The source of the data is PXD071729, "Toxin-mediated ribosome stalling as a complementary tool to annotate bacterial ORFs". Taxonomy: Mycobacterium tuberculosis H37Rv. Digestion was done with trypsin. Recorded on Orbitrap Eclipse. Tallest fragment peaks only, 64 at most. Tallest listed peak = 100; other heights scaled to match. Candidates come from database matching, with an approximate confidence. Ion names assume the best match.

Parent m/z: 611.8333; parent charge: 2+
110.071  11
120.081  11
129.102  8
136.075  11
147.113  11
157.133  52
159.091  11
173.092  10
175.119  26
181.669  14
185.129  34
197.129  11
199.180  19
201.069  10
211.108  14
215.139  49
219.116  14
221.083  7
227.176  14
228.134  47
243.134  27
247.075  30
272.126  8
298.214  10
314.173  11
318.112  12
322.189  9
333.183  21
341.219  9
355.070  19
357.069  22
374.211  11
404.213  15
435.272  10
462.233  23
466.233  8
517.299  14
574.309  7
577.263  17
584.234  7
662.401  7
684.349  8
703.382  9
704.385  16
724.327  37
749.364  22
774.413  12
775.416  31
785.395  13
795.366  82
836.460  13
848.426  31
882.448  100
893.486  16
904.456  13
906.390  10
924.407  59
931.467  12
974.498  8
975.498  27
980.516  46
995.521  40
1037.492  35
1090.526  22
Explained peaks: 175.119 [y(1) +R] | 684.349 [y(5)] | 785.395 [y(6) +T] | 882.448 [y(7) +P] | 228.134 [b(2) +VQ] | 341.219 [b(3) +L] | 211.108 [b(2)-NH3] | 120.081 [immonium F] | 136.075 [immonium Y]
Matches:
1) VQLPTYAFQR	confident
Intensity explained: 18% | Bonds covered: 5 of 9 | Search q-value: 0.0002 | From protein: Putative inactive phenolphthiocerol synthesis polyketide synthase type I Pks1 (pks1, P96285) | Location: 411-420 | Organism: Mycobacterium tuberculosis | Precursor neutral mass: 1221.652 Da | Residues whose order the peaks leave open: V1-Q2, Y6-Q9
Probably mixed in: ALLEAFDESAR, 2+, precursor 611.31. Ions: 185.129 [b(2)] | 298.214 [b(3)] | 462.233 [y(4)] | 724.327 [y(6)] | 795.366 [y(7)] | 924.407 [y(8)] | 1037.492 [y(9)]